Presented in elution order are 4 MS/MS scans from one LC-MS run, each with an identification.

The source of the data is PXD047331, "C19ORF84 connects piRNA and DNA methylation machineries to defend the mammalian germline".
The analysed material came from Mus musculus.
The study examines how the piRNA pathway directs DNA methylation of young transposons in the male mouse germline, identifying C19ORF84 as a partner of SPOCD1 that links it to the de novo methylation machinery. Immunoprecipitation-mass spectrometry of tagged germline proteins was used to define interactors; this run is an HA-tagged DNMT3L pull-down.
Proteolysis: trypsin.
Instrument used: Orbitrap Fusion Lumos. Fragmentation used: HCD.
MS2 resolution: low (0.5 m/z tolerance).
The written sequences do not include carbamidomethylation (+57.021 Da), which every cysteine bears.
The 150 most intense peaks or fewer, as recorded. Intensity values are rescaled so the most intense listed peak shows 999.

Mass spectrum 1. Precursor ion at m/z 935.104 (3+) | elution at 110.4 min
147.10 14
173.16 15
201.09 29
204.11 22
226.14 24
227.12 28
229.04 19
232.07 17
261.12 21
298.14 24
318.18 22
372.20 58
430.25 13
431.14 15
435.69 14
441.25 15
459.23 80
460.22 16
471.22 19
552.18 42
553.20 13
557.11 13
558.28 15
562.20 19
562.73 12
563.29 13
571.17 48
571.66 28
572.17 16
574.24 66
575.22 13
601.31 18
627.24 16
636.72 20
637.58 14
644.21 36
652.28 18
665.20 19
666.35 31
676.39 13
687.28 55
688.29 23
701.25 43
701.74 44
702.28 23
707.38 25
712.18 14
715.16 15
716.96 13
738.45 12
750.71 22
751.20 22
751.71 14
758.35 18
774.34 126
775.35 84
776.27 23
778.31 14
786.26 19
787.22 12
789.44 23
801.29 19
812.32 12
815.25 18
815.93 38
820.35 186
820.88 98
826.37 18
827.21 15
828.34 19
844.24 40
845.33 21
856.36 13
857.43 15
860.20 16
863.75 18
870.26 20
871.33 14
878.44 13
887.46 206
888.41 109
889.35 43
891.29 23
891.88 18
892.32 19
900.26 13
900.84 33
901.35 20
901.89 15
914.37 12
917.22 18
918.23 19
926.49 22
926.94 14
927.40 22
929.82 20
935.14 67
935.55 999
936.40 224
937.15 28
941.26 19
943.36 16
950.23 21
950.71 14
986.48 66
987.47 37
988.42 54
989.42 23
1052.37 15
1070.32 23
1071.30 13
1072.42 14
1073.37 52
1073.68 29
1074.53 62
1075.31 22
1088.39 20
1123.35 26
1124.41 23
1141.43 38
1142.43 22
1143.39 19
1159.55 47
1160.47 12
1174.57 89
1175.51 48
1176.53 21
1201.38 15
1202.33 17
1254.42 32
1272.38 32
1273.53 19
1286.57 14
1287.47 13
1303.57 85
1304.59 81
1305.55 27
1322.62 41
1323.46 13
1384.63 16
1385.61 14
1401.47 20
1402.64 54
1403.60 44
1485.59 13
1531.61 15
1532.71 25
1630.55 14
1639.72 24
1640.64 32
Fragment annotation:
- 147.10: y1 +K
- 372.20: y3 +PQ
- 459.23: y4 +S
- 574.24: y5 +D
- 687.28: y6 +I
- 774.34: y7 +S
- 887.46: y8 +I
- 986.48: y9 +V
- 1073.68: y10 +S
- 1174.57: y11 +T
- 1303.57: y12 +E
- 652.28: y12++
- 1402.64: y13 +V
- 1531.61: y14 +E
- 201.09: b2 +EA
- 298.14: b3 +P
- 844.24: b7
- 941.26: b8 +P
- 471.22: b8++
- 1070.32: b9 +E
- 1141.43: b10 +A
- 571.17: b10++
- 1272.38: b11 +M
- 636.72: b11++
- 1401.47: b12 +E
- 701.25: b12++
- 750.71: b13++ +V
- 815.25: b14++ +E
- 441.25: y4-H2O
- 1286.57: y12-NH3
- 1384.63: y13-H2O
- 1052.37: b9-H2O
- 1254.42: b11-H2O
- 460.22: y4 M+1
- 575.22: y5 M+1
- 688.29: y6 M+1
- 845.33: b7 M+1
- 888.41: y8 M+1
- 987.47: y9 M+1
- 1071.30: b9 M+1
- 1142.43: b10 M+1
- 1175.51: y11 M+1
- 1273.53: b11 M+1
- 1287.47: y12-NH3 M+1
- 1304.59: y12 M+1
- 1385.61: y13-H2O M+1
- 1403.60: y13 M+1
Rank 1: EAPKEECPEAMEVETSVISIDSPQK - 0.99
Neutral mass: 2802.290 Da

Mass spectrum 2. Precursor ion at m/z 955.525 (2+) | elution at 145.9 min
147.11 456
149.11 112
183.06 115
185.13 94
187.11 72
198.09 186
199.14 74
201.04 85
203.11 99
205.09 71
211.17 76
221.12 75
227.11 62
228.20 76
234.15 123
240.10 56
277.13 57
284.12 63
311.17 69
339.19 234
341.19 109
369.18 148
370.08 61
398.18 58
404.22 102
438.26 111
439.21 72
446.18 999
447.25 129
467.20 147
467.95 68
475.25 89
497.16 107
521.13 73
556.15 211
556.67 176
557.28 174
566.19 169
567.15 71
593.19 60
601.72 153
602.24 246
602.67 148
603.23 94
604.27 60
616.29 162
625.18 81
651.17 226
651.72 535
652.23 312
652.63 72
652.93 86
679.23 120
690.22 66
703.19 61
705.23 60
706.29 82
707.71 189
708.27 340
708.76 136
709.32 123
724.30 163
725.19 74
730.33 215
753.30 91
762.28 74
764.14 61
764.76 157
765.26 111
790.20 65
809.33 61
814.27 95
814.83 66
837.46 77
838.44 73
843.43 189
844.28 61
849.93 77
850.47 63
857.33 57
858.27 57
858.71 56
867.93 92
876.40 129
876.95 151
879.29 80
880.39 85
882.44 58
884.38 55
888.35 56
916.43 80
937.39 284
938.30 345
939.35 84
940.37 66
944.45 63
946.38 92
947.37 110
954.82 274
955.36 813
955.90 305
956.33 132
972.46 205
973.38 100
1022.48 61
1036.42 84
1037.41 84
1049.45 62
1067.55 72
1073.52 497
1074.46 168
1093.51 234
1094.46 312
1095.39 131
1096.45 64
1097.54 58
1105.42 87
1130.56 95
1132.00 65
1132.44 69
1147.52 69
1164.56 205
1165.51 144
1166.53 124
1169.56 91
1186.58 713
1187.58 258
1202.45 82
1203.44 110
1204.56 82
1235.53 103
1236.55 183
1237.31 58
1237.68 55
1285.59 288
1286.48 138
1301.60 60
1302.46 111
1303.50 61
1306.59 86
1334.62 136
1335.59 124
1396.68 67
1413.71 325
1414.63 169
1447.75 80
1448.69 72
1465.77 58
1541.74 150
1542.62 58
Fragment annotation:
- 446.18: y4
- 616.29: y6 +GI
- 730.33: y7 +N
- 843.43: y8 +L
- 972.46: y9 +E
- 1073.52: y10 +T
- 1186.58: y11 +L
- 1285.59: y12 +V
- 1413.71: y13 +Q
- 1541.74: y14 +Q
- 876.40: y16++ +PL
- 369.18: b4
- 497.16: b5 +Q
- 625.18: b6 +Q
- 724.30: b7 +V
- 837.46: b8 +L
- 938.30: b9 +T
- 1067.55: b10 +E
- 1169.56: y11-NH3
- 1396.68: y13-NH3
- 706.29: b7-H2O
- 1049.45: b10-H2O
- 1334.62: b13-NH3
- 1447.75: b14-NH3
- 228.20: a3
- 341.19: a4
- 946.38: parent-H2O++
- 447.25: y4 M+1
- 725.19: b7 M+1
- 844.28: y8 M+1
- 939.35: b9 M+1
- 973.38: y9 M+1
- 1074.46: y10 M+1
- 1187.58: y11 M+1
- 1286.48: y12 M+1
- 1335.59: b13-NH3 M+1
- 1414.63: y13 M+1
- 1448.69: b14-NH3 M+1
- 1542.62: y14 M+1
Rank 1: ASPLQQVLTELNGIPSSR - 0.99
Neutral mass: 1909.035 Da

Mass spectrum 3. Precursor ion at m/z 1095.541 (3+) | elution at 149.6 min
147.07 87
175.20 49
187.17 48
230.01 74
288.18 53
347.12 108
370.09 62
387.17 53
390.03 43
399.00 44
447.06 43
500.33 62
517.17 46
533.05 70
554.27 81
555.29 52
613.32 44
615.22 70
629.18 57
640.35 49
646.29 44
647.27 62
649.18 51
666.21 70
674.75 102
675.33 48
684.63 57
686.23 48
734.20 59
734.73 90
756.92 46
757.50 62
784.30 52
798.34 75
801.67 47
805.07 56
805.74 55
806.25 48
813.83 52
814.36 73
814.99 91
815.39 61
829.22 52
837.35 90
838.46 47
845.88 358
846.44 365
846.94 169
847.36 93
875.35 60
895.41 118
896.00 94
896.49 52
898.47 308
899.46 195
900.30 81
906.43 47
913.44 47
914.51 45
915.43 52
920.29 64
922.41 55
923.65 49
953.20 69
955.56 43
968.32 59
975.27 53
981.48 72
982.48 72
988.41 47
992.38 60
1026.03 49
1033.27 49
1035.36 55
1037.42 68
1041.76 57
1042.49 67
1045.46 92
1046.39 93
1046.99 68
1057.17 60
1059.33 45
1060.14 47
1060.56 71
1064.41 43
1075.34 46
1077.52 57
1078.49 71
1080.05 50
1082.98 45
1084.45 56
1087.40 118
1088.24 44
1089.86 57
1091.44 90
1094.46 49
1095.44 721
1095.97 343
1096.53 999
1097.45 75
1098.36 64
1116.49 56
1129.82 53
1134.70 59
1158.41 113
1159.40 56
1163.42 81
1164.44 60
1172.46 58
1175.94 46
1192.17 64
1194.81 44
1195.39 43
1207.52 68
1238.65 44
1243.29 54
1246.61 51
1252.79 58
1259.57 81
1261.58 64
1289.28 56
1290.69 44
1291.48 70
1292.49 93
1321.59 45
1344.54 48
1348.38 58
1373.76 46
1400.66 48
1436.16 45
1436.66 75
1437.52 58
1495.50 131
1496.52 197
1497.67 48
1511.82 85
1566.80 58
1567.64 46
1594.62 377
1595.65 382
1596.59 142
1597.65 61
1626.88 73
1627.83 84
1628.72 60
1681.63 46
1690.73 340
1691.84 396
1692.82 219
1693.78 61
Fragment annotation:
- 175.20: y1 +R
- 288.18: y2 +I
- 387.17: y3 +V
- 500.33: y4 +I
- 615.22: y5 +D
- 898.47: y7 +PW
- 1045.46: y8 +M[+15.9949]
- 1158.41: y9 +L
- 1321.59: y10 +Y
- 1690.73: y14
- 845.88: y14++
- 895.41: y15++ +V
- 649.18: b5
- 920.29: b8 +TGL
- 1035.36: b9 +D
- 1163.42: b10 +Q
- 1291.48: b11 +Q
- 646.29: b11++
- 1348.38: b12 +G
- 674.75: b12++
- 1495.50: b13 +F
- 1594.62: b14 +V
- 1691.84: b15 +P
- 982.48: b18++ +GTN
- 1259.57: y22-NH3++ or y22-H2O++
- 899.46: y7 M+1
- 1159.40: y9 M+1
- 1164.44: b10 M+1
- 1595.65: b14 M+1
- 1692.82: b15 M+1
Rank 1: SYNFHTGLDQQGFVPGTNYLM[+15.9949]PWDIVIR - 0.90
Neutral mass: 3283.601 Da

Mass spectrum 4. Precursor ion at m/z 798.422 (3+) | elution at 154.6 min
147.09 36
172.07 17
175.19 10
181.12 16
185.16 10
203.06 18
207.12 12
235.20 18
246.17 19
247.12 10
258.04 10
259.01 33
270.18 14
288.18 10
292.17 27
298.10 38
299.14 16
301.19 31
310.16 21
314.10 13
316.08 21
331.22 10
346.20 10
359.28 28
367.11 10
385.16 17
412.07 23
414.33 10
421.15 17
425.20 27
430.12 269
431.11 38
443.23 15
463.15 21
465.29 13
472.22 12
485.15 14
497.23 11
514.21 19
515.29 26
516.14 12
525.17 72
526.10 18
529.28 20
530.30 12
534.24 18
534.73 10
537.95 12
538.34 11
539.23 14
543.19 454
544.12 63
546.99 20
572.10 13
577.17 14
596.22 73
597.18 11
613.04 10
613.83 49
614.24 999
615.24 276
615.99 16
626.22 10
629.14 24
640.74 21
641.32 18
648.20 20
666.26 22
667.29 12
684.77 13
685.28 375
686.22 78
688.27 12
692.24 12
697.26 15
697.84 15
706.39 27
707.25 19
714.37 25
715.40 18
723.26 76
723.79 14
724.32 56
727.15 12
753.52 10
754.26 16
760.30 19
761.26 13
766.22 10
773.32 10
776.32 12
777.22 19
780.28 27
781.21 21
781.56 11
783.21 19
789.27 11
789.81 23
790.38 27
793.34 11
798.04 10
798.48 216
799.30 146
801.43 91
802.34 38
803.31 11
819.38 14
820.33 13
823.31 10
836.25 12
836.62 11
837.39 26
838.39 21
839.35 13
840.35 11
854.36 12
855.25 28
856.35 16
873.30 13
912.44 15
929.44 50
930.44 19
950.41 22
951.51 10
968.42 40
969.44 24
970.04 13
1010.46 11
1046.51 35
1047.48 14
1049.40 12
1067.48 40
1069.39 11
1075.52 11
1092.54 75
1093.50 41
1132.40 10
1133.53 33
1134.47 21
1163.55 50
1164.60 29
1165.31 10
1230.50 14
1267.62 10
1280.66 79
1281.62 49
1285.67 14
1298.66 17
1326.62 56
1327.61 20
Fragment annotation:
- 147.09: y1 +K
- 359.28: y3 +LV
- 714.37: y7
- 801.43: y8 +S
- 929.44: y9 +Q
- 1092.54: y10 +Y
- 546.99: y10++
- 1163.55: y11 +A
- 1326.62: y12 +Y
- 292.17: b2 +YQ
- 855.25: b7
- 968.42: b8 +L
- 1067.48: b9 +V
- 837.39: b7-H2O
- 950.41: b8-H2O
- 802.34: y8 M+1
- 856.35: b7 M+1
- 930.44: y9 M+1
- 951.51: b8-H2O M+1
- 969.44: b8 M+1
- 1093.50: y10 M+1
- 1164.60: y11 M+1
- 1327.61: y12 M+1
Rank 1: YQEALSYLVYAYQSNAGLLVK - 0.90
Neutral mass: 2392.244 Da